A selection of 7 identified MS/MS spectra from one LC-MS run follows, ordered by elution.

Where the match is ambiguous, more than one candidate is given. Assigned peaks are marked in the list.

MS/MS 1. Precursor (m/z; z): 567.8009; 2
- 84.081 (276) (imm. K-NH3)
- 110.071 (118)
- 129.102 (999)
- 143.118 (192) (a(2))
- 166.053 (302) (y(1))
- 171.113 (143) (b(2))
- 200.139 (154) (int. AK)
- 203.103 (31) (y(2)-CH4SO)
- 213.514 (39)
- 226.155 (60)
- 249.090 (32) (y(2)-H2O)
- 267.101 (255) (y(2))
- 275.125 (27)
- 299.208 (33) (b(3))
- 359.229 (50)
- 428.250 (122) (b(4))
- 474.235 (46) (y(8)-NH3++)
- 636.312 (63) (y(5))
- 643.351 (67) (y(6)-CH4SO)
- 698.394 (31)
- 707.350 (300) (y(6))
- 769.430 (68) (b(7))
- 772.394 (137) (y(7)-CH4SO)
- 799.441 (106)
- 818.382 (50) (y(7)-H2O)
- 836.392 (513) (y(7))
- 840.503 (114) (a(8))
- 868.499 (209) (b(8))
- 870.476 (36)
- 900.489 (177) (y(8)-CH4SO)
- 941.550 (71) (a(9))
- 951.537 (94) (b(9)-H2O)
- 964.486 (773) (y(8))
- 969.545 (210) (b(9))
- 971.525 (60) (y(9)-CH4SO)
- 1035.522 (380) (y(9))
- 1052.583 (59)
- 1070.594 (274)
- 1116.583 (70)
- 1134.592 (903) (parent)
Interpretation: VAKEARNVTM[+15.9949], 99%
Explained intensity: 76% | Precursor neutral mass: 1133.587 Da | Order taken from the database: R6-N7

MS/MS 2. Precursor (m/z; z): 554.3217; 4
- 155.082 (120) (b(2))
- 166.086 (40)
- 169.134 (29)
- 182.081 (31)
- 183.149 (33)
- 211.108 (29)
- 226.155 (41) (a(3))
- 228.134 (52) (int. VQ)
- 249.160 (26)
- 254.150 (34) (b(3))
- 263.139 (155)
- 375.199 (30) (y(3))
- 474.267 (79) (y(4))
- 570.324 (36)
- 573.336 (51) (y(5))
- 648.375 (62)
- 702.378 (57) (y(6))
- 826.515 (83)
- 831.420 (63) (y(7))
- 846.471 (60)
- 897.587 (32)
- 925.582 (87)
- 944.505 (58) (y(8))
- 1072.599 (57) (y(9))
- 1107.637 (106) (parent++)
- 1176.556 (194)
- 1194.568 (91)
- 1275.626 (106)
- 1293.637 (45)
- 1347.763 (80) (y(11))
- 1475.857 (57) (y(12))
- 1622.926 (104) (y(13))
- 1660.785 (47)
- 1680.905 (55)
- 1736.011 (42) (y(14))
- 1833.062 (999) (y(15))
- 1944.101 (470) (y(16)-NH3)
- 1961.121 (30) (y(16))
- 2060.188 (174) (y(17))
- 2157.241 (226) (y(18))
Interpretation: GPVQPLFKFKKIEEVVERA, 99%
Explained intensity: 70% | Precursor neutral mass: 2213.258 Da | Order taken from the database: F9-K10, E17-A19

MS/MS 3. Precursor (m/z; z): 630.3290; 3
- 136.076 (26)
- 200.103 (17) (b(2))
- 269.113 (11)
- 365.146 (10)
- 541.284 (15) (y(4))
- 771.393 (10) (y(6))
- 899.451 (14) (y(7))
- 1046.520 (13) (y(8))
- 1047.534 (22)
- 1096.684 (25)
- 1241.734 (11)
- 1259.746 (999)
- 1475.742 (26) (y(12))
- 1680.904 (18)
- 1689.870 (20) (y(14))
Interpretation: AQTLSTQLFQMVHTQR, 90%
Explained intensity: 9% | Precursor neutral mass: 1887.965 Da | Order taken from the database: A1-Q2, T3-L4, S5-L8, M11-V12, H13-R16

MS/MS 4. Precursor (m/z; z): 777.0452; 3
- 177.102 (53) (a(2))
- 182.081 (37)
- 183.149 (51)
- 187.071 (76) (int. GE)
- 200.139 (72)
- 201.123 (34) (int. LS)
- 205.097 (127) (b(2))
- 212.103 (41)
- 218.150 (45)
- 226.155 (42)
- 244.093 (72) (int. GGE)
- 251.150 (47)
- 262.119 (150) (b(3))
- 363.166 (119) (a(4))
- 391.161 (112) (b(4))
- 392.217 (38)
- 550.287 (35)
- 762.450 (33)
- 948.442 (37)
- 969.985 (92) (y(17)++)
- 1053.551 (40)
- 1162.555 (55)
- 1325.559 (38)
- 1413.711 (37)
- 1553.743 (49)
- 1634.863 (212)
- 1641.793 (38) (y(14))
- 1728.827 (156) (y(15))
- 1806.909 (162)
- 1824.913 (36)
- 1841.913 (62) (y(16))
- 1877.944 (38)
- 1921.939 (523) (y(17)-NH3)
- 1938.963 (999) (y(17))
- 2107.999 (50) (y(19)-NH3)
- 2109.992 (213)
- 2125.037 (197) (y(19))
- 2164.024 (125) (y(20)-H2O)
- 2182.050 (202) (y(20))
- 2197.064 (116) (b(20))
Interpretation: FGGEPLSYTRFSLARQVDGDN, 90%
Explained intensity: 71% | Precursor neutral mass: 2328.114 Da | Order taken from the database: Y8-D20

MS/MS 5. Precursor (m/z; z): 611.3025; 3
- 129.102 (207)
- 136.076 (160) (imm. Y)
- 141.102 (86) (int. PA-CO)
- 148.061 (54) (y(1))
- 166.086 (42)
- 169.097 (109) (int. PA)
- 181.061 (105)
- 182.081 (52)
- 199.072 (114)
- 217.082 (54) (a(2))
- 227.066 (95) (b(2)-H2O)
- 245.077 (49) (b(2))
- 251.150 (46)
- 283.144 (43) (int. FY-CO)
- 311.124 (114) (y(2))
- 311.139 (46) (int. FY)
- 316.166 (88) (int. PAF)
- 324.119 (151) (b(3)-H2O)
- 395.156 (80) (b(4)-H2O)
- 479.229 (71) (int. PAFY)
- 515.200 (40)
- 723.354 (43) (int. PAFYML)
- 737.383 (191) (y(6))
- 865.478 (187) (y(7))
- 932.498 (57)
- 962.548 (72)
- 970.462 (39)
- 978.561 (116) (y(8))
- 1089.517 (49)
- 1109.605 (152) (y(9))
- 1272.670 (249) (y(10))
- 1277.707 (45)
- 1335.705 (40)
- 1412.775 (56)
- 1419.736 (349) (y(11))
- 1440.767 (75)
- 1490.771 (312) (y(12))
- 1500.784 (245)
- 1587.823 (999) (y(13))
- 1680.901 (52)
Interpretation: EDPAFYMLKGKLQYE, 99%
Explained intensity: 74% | Precursor neutral mass: 1830.886 Da | Order taken from the database: E1-D2, G10-Q13

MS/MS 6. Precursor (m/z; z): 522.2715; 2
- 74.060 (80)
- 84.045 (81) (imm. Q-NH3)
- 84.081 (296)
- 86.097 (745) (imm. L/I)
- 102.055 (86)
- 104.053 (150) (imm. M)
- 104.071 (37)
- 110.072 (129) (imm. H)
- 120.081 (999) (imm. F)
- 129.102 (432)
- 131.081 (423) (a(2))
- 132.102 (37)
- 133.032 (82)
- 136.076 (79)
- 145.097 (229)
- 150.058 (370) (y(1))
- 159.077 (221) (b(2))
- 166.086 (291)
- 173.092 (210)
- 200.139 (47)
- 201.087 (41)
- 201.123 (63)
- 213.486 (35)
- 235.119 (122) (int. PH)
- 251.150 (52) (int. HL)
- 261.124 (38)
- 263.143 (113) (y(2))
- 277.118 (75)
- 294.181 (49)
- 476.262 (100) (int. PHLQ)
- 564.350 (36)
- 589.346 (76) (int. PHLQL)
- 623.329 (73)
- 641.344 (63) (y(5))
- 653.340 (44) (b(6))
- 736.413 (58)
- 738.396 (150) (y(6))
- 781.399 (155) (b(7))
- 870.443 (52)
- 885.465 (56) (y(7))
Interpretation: SAFPHLQLM, 99%
Explained intensity: 63% | Precursor neutral mass: 1042.528 Da | Order taken from the database: S1-A2, H5-L6

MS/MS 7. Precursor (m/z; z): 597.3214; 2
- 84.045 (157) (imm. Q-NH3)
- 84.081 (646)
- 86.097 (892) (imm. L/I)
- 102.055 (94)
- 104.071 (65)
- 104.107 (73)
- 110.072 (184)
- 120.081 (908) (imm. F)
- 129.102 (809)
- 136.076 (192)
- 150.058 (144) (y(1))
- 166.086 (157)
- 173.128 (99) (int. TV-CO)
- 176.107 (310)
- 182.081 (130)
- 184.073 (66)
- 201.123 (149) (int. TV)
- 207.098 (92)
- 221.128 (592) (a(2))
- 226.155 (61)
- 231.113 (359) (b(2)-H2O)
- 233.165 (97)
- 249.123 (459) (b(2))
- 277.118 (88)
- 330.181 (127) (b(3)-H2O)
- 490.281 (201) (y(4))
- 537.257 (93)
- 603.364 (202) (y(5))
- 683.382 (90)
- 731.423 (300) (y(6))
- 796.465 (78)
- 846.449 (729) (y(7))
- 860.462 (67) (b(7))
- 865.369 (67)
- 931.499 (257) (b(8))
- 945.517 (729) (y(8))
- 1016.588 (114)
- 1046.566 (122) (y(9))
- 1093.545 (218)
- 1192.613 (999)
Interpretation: FTVDQIRAIM, 99%
Explained intensity: 58% | Precursor neutral mass: 1192.628 Da | Order taken from the database: none

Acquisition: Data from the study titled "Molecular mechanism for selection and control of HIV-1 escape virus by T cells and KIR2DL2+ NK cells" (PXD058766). The study covers Homo sapiens and Human immunodeficiency virus 1. The study examines how HLA-C*12:02-restricted CD8+ T cells select an HIV-1 Pol escape mutant (PolV472A) and how KIR2DL2+ NK cells recognise cells infected with it. HLA class I immunopeptidomes were profiled from CD4.221-C*12:02 cells infected with wild-type NL4-3 or the PolV472A mutant virus, each sample split into odd and even HPLC fraction pools. HLA class I-peptide complexes immunoprecipitated with W6/32 from infected cells, acid-eluted, RP-HPLC pre-fractionated into odd/even pools; nanoLC C18 60 min gradient, Q Exactive HF-X DDA, HCD. Conditions of this sample: strain: CD4.221-C*12:02; material: B lymphoblastoid cells; treatment: HIV-1 NL4-3 PolV472A infection; genotype: virus Pol V472A mutant; time: 3 days post infection; extract: HLA class I peptides (W6/32 immunoprecipitation); fraction: even fraction pool. The peptides went into the measurement without being digested by a protease.